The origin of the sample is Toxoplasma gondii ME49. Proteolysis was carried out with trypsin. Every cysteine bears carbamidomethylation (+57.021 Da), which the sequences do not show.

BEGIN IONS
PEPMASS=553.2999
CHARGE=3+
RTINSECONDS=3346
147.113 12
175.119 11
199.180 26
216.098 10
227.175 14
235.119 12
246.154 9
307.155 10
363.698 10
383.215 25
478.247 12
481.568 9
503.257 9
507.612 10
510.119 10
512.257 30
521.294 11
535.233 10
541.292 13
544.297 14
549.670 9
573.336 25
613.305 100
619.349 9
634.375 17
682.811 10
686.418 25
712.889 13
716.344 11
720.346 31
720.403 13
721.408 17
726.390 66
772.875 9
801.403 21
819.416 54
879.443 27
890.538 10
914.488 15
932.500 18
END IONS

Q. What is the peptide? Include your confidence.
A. HPWGLEVLLTEHAR - 99%

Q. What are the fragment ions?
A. 175.119: y1, 199.180: internal LL-CO, 227.175: internal LL, 235.119: b2, 246.154: y2, 307.155: y5(2+), 363.698: y6(2+), 383.215: y3, 507.612: y13(3+), 512.257: y4, 613.305: y5, 619.349: y11(2+), 720.346: b6, 726.390: y6, 801.403: b7-H2O, 819.416: b7, 914.488: b8-H2O, 932.500: b8